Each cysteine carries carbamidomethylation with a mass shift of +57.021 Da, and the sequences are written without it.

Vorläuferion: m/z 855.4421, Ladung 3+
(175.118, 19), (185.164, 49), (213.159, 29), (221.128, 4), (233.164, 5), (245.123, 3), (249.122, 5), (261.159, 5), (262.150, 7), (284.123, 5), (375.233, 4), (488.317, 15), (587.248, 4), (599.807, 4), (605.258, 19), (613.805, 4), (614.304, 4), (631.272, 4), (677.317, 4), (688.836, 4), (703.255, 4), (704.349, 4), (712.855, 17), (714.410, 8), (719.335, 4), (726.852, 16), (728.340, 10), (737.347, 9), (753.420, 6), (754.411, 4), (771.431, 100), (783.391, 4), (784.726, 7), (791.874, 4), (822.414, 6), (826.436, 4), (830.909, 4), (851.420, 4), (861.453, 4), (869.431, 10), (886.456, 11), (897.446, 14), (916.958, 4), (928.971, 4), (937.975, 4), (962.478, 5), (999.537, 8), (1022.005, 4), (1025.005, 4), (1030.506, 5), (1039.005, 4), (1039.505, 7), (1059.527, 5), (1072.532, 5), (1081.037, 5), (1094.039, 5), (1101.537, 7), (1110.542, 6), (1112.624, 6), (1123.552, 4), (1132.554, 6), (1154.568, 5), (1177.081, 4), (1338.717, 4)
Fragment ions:
175.12 y1
262.15 y2
375.23 y3
488.32 y4
714.41 y6
771.43 y7
886.46 y8
999.54 y9
1112.62 y10
688.84 y12 2+
830.91 y15 2+
937.98 y17 2+
784.73 y21 3+
213.16 b2
245.12 y2-NH3
753.42 y7-H2O
754.41 y7-NH3
869.43 y8-NH3
737.35 y13-NH3 2+
928.97 y17-H2O 2+
1094.04 y20-H2O 2+
185.16 a2
221.13 int FT-CO
233.16 int LF-CO
249.12 int FT
261.16 int LF
284.12 int GPE
Peptide call: VLFTTQTLGLNPEILDGPEIISR + a calcium ion in place of two protons (+37.947 Da) (site open) [90%]
From protein: N-acetylglucosamine kinase-like protein (Fjoh_4589, A5FB36)
Location: 23-45
Taxon: Flavobacterium johnsoniae
Observed mass: 2563.304 Da

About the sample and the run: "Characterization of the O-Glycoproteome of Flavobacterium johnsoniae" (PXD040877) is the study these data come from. The sample derives from Flavobacterium johnsoniae UW101. The sample: strain: UW101; material: soluble fraction; extract: SDS-PAGE gel bands, trypsin digest. Cleaved with trypsin. Instrument = Orbitrap Fusion Lumos.